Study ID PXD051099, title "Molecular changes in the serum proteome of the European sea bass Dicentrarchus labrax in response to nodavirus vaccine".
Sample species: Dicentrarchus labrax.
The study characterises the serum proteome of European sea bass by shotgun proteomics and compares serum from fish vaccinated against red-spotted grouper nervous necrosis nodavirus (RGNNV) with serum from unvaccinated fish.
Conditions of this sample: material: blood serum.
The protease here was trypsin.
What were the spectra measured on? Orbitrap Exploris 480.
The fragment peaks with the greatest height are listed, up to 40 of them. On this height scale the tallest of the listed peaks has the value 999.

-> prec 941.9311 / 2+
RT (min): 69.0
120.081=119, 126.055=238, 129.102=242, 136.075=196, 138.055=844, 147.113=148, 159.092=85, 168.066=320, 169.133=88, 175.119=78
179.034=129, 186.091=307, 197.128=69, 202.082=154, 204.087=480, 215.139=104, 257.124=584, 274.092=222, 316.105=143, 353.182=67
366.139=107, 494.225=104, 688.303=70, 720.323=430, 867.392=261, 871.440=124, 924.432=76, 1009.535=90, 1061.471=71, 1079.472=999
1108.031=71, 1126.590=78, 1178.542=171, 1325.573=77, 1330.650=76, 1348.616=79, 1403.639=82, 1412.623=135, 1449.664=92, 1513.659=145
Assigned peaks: 147.113 y1 +K, 494.225 y4 +SME, 720.323 y6 +PE, 867.392 y7 +F, 1079.472 y9 +PD, 1178.542 y10 +V, 1325.573 y11 +M(ox), 1513.659 y13 +TS, 257.124 b3 +ANA, 129.102 y1-H2O, 1061.471 y9-H2O, 1348.616 y12-CH4SO, 1449.664 y13-CH4SO, 353.182 b4-NH3, 688.303 b7-NH3, 169.133 internal VP-CO, 197.128 internal VP, 215.139 internal LT, 120.081 imm(F)
Best candidate: ANALTSM(ox)VPDFPESMEK - 0.99
PTMs: oxidation on M7 | Precursor error: -0.6 ppm | Intensity explained: 49% | Backbone bonds with an ion: 9 of 16 | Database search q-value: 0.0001 | Organism: Dicentrarchus labrax | Order not fixed by the main ion series: A1-A3, T5-S6, P9-D10, P12-E13, S14-E16